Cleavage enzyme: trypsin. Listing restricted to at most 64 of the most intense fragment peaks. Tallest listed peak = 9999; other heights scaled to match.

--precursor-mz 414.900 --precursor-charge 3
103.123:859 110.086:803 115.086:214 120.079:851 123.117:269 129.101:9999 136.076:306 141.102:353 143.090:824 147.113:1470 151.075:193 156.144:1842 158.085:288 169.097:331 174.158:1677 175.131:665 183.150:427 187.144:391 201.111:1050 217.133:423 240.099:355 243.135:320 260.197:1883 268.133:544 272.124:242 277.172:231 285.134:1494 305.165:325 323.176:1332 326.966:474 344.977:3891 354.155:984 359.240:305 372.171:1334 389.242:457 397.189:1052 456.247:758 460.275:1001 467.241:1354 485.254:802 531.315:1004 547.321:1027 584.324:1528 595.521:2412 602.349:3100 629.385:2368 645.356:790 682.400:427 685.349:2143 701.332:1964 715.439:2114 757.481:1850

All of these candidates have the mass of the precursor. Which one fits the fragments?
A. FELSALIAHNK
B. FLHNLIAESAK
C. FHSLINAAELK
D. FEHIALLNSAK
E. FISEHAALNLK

Answer: C

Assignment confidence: almost certain
Peak identities:
m/z 147.11: y1
m/z 260.20: y2
m/z 389.24: y3
m/z 460.28: y4
m/z 531.32: y5
m/z 645.36: y6
m/z 323.18: y6^2+
m/z 285.13: b2
m/z 372.17: b3
m/z 485.25: b4
m/z 129.10: y1-18
m/z 354.16: b3-18
m/z 467.24: b4-18
m/z 272.12: int. AAE
m/z 120.08: imm(F)